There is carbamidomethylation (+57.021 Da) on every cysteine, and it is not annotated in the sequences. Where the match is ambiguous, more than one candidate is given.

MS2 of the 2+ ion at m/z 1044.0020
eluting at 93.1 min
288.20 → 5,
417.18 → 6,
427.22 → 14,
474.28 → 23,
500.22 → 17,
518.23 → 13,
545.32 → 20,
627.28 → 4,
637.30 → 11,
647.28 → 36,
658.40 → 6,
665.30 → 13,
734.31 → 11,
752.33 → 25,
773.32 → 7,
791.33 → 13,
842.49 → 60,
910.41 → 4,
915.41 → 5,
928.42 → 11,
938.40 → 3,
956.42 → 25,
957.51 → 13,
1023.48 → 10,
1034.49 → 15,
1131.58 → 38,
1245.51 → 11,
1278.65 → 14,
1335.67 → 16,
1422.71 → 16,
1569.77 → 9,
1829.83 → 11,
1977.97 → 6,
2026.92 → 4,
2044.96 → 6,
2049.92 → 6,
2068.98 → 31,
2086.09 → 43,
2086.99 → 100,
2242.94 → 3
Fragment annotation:
288.20,y2
474.28,y3
545.32,y4
658.40,y5
842.49,y7
957.51,y8
1131.58,y10
1278.65,y11
Hits:
1. LTCTFSVFSSDPSLAWIR, 90%
PTMs: only the fixed ones | Calculated mass: 2086.0194 Da | Error: -14.3 ppm | Share of listed intensity explained: 26% | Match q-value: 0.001 | Observed mass: 2085.989 Da

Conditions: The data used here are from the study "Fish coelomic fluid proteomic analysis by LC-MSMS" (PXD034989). The digestion used trypsin. The data come from timsTOF Pro.